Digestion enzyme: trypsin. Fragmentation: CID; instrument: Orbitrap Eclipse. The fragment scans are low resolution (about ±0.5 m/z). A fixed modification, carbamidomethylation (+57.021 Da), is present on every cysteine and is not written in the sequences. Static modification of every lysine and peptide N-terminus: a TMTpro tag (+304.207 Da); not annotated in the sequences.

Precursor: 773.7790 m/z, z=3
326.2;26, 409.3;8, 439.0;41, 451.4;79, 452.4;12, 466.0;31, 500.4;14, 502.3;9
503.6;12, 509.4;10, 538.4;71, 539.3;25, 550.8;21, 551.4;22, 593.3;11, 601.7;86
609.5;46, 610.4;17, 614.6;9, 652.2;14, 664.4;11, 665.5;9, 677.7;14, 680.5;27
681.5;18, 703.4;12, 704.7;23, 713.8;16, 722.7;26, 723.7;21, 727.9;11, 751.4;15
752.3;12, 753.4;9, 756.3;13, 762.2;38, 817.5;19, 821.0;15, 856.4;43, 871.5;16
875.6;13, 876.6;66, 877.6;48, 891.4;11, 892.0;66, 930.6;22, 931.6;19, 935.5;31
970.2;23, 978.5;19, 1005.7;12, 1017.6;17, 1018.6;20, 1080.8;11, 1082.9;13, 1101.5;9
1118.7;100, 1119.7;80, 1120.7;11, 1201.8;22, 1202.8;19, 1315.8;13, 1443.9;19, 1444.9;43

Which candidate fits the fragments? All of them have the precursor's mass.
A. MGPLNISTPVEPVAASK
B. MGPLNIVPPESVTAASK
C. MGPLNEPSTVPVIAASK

MGPLNISTPVEPVAASK, candidate A.

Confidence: almost certain
Peak assignments: 451.4 is y1; 538.4 is y2; 609.5 is y3; 680.5 is y4; 876.6 is y6; 439.0 is y6(2+); 1005.7 is y7; 1201.8 is y9; 601.7 is y9(2+); 652.2 is y10(2+); 703.4 is b4; 817.5 is b5; 930.6 is b6; 466.0 is b6(2+); 1017.6 is b7; 1118.7 is b8; 1443.9 is b11; 722.7 is b11(2+); 856.4 is b14(2+); 762.2 is b12-H2O(2+); 452.4 is y1 iso1; 539.3 is y2 iso1; 610.4 is y3 iso1; 877.6 is y6 iso1; 1119.7 is b8 iso1; 1202.8 is y9 iso1